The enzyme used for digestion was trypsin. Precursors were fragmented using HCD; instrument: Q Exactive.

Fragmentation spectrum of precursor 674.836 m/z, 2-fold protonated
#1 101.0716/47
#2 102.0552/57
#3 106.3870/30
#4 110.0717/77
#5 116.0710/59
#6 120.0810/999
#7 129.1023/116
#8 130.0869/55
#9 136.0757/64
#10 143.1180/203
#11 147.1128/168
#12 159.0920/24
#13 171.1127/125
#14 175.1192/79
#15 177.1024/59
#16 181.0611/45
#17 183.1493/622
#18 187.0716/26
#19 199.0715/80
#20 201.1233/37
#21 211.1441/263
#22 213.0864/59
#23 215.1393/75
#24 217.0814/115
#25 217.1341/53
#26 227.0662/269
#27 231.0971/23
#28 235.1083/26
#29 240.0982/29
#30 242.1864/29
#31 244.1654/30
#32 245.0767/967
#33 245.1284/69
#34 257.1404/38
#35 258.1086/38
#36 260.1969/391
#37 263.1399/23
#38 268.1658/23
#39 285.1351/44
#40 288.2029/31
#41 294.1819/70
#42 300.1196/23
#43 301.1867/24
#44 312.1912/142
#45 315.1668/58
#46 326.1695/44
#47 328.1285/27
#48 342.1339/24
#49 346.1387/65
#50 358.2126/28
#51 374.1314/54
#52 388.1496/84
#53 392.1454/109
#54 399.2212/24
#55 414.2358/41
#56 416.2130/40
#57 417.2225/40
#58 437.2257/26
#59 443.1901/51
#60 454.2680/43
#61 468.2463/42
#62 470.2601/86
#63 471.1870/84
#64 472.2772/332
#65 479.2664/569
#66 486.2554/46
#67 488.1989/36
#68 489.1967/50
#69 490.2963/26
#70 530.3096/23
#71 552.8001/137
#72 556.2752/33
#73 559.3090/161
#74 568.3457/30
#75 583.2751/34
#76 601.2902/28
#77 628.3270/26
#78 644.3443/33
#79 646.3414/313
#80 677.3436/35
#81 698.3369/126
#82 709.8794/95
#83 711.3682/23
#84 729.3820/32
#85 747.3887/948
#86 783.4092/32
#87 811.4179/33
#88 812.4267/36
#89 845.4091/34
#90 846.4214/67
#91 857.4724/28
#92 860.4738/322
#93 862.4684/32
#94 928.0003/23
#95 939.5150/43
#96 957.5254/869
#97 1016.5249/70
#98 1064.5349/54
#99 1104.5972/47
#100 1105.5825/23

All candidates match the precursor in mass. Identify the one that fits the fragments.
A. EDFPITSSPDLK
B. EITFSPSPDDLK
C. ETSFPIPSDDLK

Answer: A
Matched b and y ions per candidate: 14 for A, 2 for B and 3 for C.

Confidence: near certain, 99%
Explained peaks:
ion	m/z
a1	102.0552
immonium F	120.0810
y1-H2O	129.1023
y1-NH3	130.0869
y1	147.1128
int PI-CO	183.1493
int PI	211.1441
int PD	213.0864
int IT	215.1393
a2	217.0814
int FP-CO	217.1341
b2-H2O	227.0662
y2-H2O	242.1864
b2	245.0767
int FP	245.1284
y2	260.1969
int PIT-H2O	294.1819
int SPD	300.1196
int PIT	312.1912
int PDL	326.1695
int FPI	358.2126
b3-H2O	374.1314
b3	392.1454
int PITS	399.2212
y4-H2O	454.2680
y9-H2O^2	470.2601
b4-H2O	471.1870
y4	472.2772
y9^2	479.2664
int PITSS	486.2554
b4	489.1967
y10^2	552.8001
y5	559.3090
y6-H2O	628.3270
y6	646.3414
y7-H2O	729.3820
y7	747.3887
y8	860.4738
y9-H2O	939.5150
y9	957.5254
y10	1104.5972